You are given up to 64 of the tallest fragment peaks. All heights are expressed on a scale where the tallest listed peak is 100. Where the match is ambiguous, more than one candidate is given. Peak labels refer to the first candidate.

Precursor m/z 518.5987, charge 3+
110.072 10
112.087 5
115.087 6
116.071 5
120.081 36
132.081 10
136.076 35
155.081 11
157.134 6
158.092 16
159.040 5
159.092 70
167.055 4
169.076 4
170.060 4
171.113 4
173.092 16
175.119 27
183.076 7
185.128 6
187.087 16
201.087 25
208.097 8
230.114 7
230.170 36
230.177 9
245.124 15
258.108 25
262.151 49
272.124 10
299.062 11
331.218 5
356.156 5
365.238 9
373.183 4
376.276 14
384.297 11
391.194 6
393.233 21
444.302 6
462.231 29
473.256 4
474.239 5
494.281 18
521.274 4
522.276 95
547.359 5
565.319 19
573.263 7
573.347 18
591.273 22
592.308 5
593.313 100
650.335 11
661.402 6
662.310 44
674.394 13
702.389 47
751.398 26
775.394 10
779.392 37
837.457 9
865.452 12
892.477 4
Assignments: y1+ 175.12, y2+ 262.15, y3+ 391.19, y4+ 462.23, y5+ 591.27, y6+ 662.31, y7+ 775.39, b1+ 393.23, b2+ 522.28, b3+ 593.31, b4+ 779.39, b5+ 892.48, y1-NH3+ 158.09, y2-NH3+ 245.12, y3-H2O+ 373.18, y5-H2O+ 573.26, a1+ 365.24, a2+ 494.28, a3+ 565.32, a4+ 751.40, int. LA-CO 157.13, int. EA-CO 173.09, int. EA-H2O 183.08, int. LA 185.13, int. EA 201.09, int. AEA 272.12, imm(R-NH3) 112.09, imm(Y) 136.08, imm(W) 159.09, tag ion 230.17
Possible identities:
1. (tmt)-YEAWLAEAESR - 0.99
PTMs: a TMT 6/10/11-plex tag on the N-terminus | Calculated mass: 1552.7725 Da | Mass error: +1.2 ppm | Backbone bonds with an ion: 10 of 10 | Source protein: Cdc42-interacting protein 4 (TRIP10, Q15642) | Protein's organism: Homo sapiens | Neutral mass: 1552.774 Da | Residues whose order the peaks leave open: none

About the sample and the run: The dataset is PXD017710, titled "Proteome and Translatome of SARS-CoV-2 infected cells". This one is from Homo sapiens. The protease here was trypsin. The peptide ions were fragmented by HCD; the mass spectrometer was Q Exactive HF.